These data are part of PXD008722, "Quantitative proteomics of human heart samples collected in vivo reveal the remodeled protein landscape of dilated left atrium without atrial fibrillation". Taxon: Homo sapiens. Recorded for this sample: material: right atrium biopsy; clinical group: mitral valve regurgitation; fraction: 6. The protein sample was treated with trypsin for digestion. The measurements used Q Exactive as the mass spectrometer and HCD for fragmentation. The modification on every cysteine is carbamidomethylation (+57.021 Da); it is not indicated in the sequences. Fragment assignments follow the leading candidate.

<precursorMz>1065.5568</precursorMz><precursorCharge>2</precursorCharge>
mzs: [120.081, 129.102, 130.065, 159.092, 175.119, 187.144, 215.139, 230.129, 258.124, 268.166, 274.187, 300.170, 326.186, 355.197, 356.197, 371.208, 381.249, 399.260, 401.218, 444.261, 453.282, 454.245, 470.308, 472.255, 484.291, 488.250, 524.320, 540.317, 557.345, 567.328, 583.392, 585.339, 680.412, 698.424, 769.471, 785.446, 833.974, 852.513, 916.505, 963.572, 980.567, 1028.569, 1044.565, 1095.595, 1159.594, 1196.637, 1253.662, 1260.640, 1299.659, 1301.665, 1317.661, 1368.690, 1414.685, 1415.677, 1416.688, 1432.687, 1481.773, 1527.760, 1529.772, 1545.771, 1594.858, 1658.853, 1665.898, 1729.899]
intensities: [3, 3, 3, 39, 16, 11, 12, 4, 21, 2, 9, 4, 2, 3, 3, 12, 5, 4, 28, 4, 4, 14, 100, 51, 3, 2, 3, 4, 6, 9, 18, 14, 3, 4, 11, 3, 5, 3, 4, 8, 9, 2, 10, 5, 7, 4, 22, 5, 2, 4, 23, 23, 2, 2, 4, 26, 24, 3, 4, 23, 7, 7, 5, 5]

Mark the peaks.
175.119 y1 +R | 274.187 y2 +V | 470.308 y4 +PV | 583.392 y5 +L | 769.471 y6 +W | 916.505 y7 +M[+15.9949] | 1044.565 y8 +Q | 1159.594 y9 +D | 1260.640 y10 +T | 1317.661 y11 +G | 1432.687 y12 +D | 1545.771 y13 +L | 1658.853 y14 +I | 1729.899 y15 +A | 215.139 b2 +TL | 401.218 b3 +W | 472.255 b4 +A | 585.339 b5 +I | 698.424 b6 +L | 453.282 y4-NH3 | 852.513 y7-CH4SO | 980.567 y8-CH4SO | 1095.595 y9-CH4SO | 1196.637 y10-CH4SO | 1253.662 y11-CH4SO | 1299.659 y11-H2O | 1368.690 y12-CH4SO | 1414.685 y12-H2O | 1481.773 y13-CH4SO | 1527.760 y13-H2O | 1594.858 y14-CH4SO | 1665.898 y15-CH4SO | 454.245 b4-H2O | 567.328 b5-H2O | 680.412 b6-H2O | 187.144 a2 | 444.261 a4 | 557.345 a5 | 230.129 int. WA-CO | 258.124 int. WA | 300.170 int. LW | 371.208 int. LWA | 484.291 int. LWAI | 159.092 immonium W | 1415.677 y12-H2O isotope | 1416.688 y12-H2O 2nd isotope

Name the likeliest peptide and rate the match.
TLWAILDGTDQM[+15.9949]WLPVVR
Match probability: 0.99

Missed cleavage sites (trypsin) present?
It has none.

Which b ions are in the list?
b2, b3, b4, b5 and b6.

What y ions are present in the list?
y1, y2, y4, y5, y6, y7, y8, y9, y10, y11, y12, y13, y14 and y15.

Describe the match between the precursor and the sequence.
The expected m/z is 1065.5563, making the error +0.5 ppm.